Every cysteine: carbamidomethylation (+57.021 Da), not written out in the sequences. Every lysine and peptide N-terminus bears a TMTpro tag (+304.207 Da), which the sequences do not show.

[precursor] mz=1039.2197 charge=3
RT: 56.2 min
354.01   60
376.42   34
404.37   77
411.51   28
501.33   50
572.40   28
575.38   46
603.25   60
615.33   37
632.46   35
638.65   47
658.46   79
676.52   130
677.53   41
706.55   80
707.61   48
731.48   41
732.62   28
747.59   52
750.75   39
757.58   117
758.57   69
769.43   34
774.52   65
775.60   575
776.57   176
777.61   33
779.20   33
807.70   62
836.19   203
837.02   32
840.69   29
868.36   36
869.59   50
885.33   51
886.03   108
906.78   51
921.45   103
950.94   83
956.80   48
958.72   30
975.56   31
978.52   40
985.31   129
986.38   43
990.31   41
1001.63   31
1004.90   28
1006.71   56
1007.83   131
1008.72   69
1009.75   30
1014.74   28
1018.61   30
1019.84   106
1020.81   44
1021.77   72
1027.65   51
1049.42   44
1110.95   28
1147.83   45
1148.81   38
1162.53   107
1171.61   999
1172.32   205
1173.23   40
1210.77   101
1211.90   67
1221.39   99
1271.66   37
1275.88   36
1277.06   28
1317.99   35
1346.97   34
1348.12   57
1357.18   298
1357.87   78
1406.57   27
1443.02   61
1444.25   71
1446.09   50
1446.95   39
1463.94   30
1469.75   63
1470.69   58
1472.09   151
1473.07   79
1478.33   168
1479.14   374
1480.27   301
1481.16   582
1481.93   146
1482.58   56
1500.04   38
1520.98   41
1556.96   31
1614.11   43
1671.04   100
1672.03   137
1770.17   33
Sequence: VGNTVPFGAGAAVGGGGGSSSSSEDVKR
Reliability: 99%
Modifications: only the fixed ones; Matched intensity: 34%; Bond coverage: 16 of 27; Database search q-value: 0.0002
Peak annotations:
376.42  a1
404.37  b1
575.38  b3
676.52  b4
677.53  b4 isotope
706.55  y3
707.61  y3 isotope
757.58  b5-H2O
775.60  b5
776.57  b5 isotope
807.70  y14^2+
836.19  y15^2+
921.45  y17^2+
950.94  y5
956.80  y18^2+
985.31  y19^2+
1019.84  b7
1049.42  y21^2+
1147.83  b9
1148.81  b9 isotope
1162.53  y23-H2O^2+
1275.88  b11
1277.06  b11 isotope
1346.97  b12
1357.18  y27^2+
1443.02  y11
1446.09  b13
1446.95  b13 isotope
1500.04  y12
1556.96  y13
1614.11  y14
1671.04  y15
1770.17  y16

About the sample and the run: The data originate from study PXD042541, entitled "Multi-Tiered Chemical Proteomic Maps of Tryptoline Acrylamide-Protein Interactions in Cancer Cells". The sample was obtained from Homo sapiens. Sample details: strain: Ramos; material: cells. The proteins had been digested by trypsin. Fragment ions were generated by CID. Fragment masses are of low resolution, good to about 0.5 m/z.